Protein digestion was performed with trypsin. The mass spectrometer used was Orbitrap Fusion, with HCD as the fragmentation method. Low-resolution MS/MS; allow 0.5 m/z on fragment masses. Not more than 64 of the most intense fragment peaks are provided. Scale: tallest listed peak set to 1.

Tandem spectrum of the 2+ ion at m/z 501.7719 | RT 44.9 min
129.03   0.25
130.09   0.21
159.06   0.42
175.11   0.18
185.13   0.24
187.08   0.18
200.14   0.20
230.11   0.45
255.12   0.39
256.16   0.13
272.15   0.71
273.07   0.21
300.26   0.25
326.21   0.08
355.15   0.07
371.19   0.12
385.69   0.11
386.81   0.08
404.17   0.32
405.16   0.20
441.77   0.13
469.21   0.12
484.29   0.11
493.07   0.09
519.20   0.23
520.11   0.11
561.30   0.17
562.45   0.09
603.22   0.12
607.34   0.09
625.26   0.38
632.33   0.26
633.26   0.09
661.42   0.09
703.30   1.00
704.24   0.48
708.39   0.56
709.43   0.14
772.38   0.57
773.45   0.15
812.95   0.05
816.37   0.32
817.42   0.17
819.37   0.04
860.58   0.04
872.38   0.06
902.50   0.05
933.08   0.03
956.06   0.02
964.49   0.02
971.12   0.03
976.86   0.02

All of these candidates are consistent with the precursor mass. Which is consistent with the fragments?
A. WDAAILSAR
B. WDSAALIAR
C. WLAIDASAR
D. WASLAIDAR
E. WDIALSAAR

Select C (WLAIDASAR). Matched b and y fragment ions: 2 for A, 3 for B, 9 for C, 3 for D and 3 for E.

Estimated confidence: near certain, 99%
Peaks accounted for:
  703.30 y7
  272.15 a2
  704.24 y7 iso1
  816.37 y8
  404.17 y4
  632.33 y6
  300.26 b2
  519.20 y5
  175.11 y1
  817.42 y8 iso1
  371.19 b3
  484.29 b4
  520.11 y5 iso1
  633.26 y6 iso1